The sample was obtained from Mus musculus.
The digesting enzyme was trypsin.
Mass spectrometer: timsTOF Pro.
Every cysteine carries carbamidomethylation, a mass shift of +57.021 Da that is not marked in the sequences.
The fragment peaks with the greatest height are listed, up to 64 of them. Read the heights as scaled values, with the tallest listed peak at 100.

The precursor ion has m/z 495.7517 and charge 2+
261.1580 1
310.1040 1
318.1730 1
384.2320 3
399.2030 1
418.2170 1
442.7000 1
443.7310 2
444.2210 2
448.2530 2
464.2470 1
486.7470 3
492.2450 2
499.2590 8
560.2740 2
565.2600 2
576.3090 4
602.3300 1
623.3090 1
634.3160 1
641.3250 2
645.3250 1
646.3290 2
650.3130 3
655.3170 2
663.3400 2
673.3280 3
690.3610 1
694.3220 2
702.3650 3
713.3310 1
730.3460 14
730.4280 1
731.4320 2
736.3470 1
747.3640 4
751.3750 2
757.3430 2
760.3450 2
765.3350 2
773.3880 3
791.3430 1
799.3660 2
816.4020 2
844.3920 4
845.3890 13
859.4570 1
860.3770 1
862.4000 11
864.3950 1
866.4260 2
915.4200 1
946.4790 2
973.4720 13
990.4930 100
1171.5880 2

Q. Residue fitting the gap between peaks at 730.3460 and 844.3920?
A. The two peaks differ by 114.0460; this matches asparagine (N), residue mass 114.0429.

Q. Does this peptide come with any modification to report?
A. No modifications to list.

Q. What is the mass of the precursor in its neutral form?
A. Subtract 1.00728 from the m/z and multiply the result by 2: 989.489 Da.

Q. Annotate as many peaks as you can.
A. 261.16 -> y2 +NK; 318.17 -> y3 +G; 492.25 -> y5 +SS; 384.23 -> b3 +RNL; 499.26 -> b4 +D; 673.33 -> b6 +SS; 730.35 -> b7 +G; 844.39 -> b8 +N; 655.32 -> b6-H2O; 713.33 -> b7-NH3; 486.75 -> precursor-H2O^2+; 990.49 -> precursor

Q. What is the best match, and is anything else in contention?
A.
#1 RNLDSSGNK	0.99

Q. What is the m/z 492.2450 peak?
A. At m/z 492.2450 the ion is y5, which denotes the last 5 residues (SSGNK), charge 1+.

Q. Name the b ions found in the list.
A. b3, b4, b6, b7 and b8.

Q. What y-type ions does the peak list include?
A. y2, y3 and y5.